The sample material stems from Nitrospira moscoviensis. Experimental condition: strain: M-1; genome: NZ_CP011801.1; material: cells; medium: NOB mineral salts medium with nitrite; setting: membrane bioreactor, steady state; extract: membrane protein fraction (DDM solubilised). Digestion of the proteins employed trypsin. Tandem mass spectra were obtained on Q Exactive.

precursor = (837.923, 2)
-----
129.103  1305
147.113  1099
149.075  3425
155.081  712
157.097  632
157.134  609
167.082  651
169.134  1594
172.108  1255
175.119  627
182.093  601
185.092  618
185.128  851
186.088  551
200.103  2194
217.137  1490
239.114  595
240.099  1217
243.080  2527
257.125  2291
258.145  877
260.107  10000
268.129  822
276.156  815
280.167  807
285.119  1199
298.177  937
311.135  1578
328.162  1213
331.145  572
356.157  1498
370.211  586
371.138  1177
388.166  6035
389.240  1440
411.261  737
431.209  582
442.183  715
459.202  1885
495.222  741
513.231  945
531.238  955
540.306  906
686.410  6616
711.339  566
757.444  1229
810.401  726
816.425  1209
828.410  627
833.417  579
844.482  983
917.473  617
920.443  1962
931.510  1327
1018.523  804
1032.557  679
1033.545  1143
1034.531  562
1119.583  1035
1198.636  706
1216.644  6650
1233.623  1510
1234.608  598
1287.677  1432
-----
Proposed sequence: MQQAPSTSSAPTVLEK
Confidence: secure, 99%
Next best: none in contention
PTMs: none
Molecular formula: C70H119N19O26S
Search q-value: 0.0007
Precursor neutral mass: 1673.831 Da
Marked peaks:
m/z 147.113: y1 +K
m/z 276.156: y2 +E
m/z 389.240: y3 +L
m/z 686.410: y6 +PTV
m/z 757.444: y7 +A
m/z 844.482: y8 +S
m/z 931.510: y9 +S
m/z 1032.557: y10 +T
m/z 1119.583: y11 +S
m/z 1216.644: y12 +P
m/z 1287.677: y13 +A
m/z 260.107: b2 +MQ
m/z 388.166: b3 +Q
m/z 459.202: b4 +A
m/z 129.103: y1-H2O
m/z 258.145: y2-H2O
m/z 1198.636: y12-H2O
m/z 243.080: b2-NH3
m/z 371.138: b3-NH3
m/z 431.209: a4
m/z 157.097: int. PS-CO
m/z 167.082: int. PS-H2O
m/z 172.108: int. QA-CO
m/z 185.092: int. PS
m/z 200.103: int. QA
m/z 257.125: int. QQ
m/z 280.167: int. PTV-H2O
m/z 298.177: int. PTV
m/z 328.162: int. QQA
m/z 411.261: int. PTVL
m/z 540.306: int. PTVLE